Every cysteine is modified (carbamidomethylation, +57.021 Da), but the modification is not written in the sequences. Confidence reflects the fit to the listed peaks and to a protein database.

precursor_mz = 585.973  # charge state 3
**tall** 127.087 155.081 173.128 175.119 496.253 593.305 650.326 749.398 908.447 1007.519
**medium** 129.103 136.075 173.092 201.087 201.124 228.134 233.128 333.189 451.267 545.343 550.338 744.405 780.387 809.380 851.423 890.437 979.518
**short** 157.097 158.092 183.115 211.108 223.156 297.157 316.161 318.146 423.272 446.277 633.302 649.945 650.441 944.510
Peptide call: VTLHVDDAGVVGPYASR 99%
Elemental formula: C77H122N22O25
Share of listed intensity explained: 89%
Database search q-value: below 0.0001
Neutral mass: 1754.897 Da
Order taken from the database: V1-T2, L3-H4, A15-S16
Interpreted peaks:
- internal GP-CO, 127.087
- internal GV-CO, 129.103
- immonium Y, 136.075
- internal GP, 155.081
- internal GV, 157.097
- y1-NH3, 158.092
- a2, 173.128
- y1, 175.119
- b2-H2O, 183.115
- b2, 201.124
- internal AGV, 228.134
- y5²⁺, 297.157
- y3-NH3, 316.161
- internal GPY, 318.146
- y3, 333.189
- a4, 423.272
- b4, 451.267
- y4, 496.253
- b5, 550.338
- y5, 593.305
- y6-NH3, 633.302
- y6, 650.326
- y7, 749.398
- b7, 780.387
- b8, 851.423
- b9-H2O, 890.437
- b9, 908.447
- a10, 979.518
- b10, 1007.519

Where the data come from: Sample: Microbacterium sp. Conditions of this sample: strain: HG3. The proteins had been digested by trypsin. Measurements were performed with Q Exactive HF as the instrument.